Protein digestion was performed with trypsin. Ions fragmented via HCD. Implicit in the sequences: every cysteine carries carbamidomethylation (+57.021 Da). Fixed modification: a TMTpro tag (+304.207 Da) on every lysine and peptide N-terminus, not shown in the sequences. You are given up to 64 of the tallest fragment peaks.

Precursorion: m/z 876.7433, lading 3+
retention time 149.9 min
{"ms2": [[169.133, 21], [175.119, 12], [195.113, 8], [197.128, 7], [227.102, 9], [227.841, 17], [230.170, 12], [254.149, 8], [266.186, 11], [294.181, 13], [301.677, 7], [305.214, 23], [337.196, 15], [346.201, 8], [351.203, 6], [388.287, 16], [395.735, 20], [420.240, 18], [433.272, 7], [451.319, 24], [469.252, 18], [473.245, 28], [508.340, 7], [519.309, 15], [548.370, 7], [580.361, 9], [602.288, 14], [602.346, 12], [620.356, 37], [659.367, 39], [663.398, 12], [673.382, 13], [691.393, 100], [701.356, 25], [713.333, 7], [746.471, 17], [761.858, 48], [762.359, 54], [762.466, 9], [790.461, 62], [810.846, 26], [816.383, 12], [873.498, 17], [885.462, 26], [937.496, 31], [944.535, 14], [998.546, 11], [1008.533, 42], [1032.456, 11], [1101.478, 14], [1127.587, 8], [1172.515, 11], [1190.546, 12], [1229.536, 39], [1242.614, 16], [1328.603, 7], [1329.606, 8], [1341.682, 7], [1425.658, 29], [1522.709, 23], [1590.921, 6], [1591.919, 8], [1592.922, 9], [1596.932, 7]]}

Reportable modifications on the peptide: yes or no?
Yes, as follows: oxidation on M6 and phosphorylation on S13.

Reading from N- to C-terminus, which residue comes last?
Arginine [R].

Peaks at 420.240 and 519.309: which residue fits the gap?
Between the peaks lies a gap of 99.069, matching valine (V), for which the residue mass is 99.068.

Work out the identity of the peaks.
{"175.12": "y1", "473.25": "y5", "602.29": "y6", "701.36": "y7", "816.38": "y8", "1032.46": "y10", "810.85": "y16++", "420.24": "b1", "519.31": "b2", "620.36": "b3", "691.39": "b4", "790.46": "b5", "937.50": "b6", "1008.53": "b7", "1101.48": "y11-H3PO4", "1172.52": "y12-H3PO4", "1229.54": "y13-H3PO4", "1328.60": "y14-H3PO4", "1425.66": "y15-H3PO4", "713.33": "y15-H3PO4++", "1522.71": "y16-H3PO4", "761.86": "y16-H3PO4++", "602.35": "b3-H2O", "673.38": "b4-H2O", "873.50": "b6-CH4SO", "944.54": "b7-CH4SO", "663.40": "a4", "762.47": "a5", "169.13": "int. PV-CO", "195.11": "int. PP", "197.13": "int. PV", "254.15": "int. PVG", "294.18": "int. PPV", "351.20": "int. PPVG", "305.21": "cleaved tag", "762.36": "y16-H3PO4++ iso1", "1329.61": "y14-H3PO4 iso1"}

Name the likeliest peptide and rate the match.
DVTAVM[Oxidation]APPVGAS[Phospho]SEDVEGGPSR (prob. 0.95)

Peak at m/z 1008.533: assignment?
m/z 1008.533: b7, the first 7 residues (DVTAVMA), charge 1+.